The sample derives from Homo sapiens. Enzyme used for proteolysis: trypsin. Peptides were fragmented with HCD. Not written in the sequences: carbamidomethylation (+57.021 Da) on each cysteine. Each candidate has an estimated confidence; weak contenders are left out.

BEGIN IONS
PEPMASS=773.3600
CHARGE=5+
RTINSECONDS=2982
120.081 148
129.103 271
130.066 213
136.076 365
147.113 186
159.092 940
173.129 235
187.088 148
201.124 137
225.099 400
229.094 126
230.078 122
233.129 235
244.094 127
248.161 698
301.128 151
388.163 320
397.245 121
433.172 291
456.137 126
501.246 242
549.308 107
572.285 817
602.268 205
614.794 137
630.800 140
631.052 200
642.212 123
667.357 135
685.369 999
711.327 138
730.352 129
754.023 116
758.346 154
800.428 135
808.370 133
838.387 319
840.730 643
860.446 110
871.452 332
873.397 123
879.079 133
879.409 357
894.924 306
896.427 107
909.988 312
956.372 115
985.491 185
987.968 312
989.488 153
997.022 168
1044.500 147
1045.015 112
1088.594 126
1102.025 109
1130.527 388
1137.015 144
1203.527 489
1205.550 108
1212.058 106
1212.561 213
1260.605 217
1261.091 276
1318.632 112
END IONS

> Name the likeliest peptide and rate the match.
SHYLALWNNEDPYGDIWLTDKQPEEHNFSDTK [near certain]

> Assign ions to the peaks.
120.081 (F immonium); 129.103 (y1-H2O); 136.076 (Y immonium); 147.113 (y1); 159.092 (W immonium); 225.099 (b2); 229.094 (int(NN)); 244.094 (int(NE)); 248.161 (y2); 301.128 (int(HY)); 388.163 (b3); 433.172 (int(DPYG)); 501.246 (b4); 572.285 (b5); 602.268 (y10++); 614.794 (b10++); 667.357 (b6-H2O); 685.369 (b6); 711.327 (y6); 730.352 (y12++); 754.023 (y19+++); 808.370 (y20+++); 838.387 (y14++); 840.730 (y21+++); 871.452 (b7); 879.079 (y22+++); 879.409 (y22+++ isotope); 894.924 (y15++); 985.491 (b8); 987.968 (y16++); 1044.500 (y17++); 1102.025 (y18++); 1130.527 (y19++); 1203.527 (y10); 1212.058 (y20++); 1212.561 (y20++ isotope); 1260.605 (y21++)

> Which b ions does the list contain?
b2, b3, b4, b5, b6, b7, b8 and b10.

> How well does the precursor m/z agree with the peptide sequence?
By calculation the m/z is 773.3582, which means an error of +2.3 ppm.

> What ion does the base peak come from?
The peak at m/z 685.369 is the ion b6, which here means the first 6 residues (SHYLAL), charge 1+.